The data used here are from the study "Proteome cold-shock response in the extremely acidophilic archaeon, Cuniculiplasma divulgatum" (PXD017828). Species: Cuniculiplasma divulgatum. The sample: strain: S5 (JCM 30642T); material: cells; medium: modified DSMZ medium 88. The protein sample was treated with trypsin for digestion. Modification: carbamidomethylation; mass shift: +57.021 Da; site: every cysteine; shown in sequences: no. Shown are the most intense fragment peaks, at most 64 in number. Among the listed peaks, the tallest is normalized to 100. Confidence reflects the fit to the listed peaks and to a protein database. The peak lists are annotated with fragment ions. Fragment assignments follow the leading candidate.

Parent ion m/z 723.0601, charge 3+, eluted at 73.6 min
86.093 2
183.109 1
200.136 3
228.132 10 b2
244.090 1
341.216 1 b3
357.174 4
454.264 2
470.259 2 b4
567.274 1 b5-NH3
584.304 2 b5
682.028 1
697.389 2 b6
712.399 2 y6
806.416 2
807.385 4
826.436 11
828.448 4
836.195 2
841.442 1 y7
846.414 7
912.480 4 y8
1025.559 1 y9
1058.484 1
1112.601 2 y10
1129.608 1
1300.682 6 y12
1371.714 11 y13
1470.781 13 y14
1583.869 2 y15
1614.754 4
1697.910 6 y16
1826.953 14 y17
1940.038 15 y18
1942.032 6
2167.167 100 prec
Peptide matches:
1. INIENIVASTSLAEHLDLSK | 99%
Modified residues: none
Formula: C94H159N25O33
Cleavages seen: 12 of 19
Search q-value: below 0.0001
Source protein: TATA-box-binding protein (tbp, A0A1N5TCU6)
Residues: 7-26
Taxon: Cuniculiplasma divulgatum
Order taken from the database: I1-N2, S9-T10, H15-K20